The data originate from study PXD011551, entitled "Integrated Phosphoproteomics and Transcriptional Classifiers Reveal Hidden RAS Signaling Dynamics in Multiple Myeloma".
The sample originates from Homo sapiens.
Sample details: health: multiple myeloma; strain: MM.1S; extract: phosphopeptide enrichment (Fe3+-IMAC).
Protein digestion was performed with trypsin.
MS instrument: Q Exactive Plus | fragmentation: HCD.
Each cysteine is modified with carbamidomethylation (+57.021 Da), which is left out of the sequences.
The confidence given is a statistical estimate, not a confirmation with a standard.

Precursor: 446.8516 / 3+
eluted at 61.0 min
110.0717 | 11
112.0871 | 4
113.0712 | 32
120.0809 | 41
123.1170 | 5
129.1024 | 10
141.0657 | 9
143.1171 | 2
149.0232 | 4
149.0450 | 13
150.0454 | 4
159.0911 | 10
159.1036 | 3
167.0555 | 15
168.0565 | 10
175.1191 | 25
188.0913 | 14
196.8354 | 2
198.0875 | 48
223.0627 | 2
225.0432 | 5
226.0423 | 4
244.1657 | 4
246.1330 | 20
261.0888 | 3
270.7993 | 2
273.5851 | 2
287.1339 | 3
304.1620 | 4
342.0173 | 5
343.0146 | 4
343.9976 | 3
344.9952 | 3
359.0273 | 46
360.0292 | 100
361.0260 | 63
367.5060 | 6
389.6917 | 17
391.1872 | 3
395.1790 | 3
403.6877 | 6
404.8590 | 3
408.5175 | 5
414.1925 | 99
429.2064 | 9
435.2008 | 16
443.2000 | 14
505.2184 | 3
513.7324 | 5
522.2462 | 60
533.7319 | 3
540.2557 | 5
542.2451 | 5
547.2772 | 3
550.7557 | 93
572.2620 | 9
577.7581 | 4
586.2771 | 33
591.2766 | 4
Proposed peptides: {"S[+79.9663]AGWREHMER": "high"}
Calculated monoisotopic mass: 1337.5336 Da | Precursor mass error: -0.5 ppm | Explained intensity: 50% | Backbone bonds with an ion: 8 of 9 | Taxon: Homo sapiens | Observed mass: 1337.533 Da | Residues the ladder does not order: R5-E6
Fragment assignments: precursor-98^3+ = 414.1925 | y8^2+ = 550.7557 | y7^2+ = 522.2462 | b3-98 = 198.0875 | y9^2+ = 586.2771 | y1 = 175.1191 | y3 = 435.2008 | imm H = 110.0717 | imm W = 159.0911 | y4 = 572.2620 | b2-98 = 141.0657 | y6^2+ = 429.2064 | b7-98^2+ = 403.6877 | y8^3+ = 367.5060 | y7-17^2+ = 513.7324 | y8-17^2+ = 542.2451 | y2 = 304.1620 | imm R-17 = 112.0871 | y9-17^2+ = 577.7581 | b9-98^2+ = 533.7319 | y9^3+ = 391.1872 | y2-17 = 287.1339 | int. ME = 261.0888